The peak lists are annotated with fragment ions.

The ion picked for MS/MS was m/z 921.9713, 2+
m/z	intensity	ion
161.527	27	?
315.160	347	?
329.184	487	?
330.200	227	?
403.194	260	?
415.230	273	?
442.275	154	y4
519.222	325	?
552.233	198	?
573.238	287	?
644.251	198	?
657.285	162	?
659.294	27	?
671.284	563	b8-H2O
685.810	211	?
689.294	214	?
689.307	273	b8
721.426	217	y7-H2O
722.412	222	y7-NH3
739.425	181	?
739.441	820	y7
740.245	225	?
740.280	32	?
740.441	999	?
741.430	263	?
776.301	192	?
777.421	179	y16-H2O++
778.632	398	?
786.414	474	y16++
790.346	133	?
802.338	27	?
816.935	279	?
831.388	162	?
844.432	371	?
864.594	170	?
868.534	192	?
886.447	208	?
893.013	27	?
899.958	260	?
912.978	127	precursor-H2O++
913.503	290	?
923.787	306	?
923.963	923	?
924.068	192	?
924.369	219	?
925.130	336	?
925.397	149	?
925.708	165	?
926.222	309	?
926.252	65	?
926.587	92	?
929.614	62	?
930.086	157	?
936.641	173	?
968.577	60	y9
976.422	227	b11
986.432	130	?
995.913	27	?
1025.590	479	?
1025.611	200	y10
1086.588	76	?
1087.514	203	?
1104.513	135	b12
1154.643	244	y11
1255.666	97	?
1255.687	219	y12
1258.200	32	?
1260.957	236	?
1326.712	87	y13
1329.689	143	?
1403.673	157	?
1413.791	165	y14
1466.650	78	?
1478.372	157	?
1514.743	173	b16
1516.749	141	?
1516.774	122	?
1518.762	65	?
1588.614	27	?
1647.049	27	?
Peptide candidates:
- GVDSASATEGTKPSLLPGR, high, 99%
Modified residues: none
Theoretical neutral mass: 1841.9483 Da
Matched intensity: 26%
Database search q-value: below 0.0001
Measured neutral mass: 1841.928 Da
Residues the ladder does not order: G1-D3, S4-A5, P13-L15, P17-R19

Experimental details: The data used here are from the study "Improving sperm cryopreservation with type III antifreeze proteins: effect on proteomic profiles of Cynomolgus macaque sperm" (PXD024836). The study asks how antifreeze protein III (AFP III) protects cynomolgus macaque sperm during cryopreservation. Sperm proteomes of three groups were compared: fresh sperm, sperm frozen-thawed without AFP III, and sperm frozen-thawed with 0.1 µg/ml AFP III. Proteins were digested with trypsin. Note that the instrument was timsTOF Pro.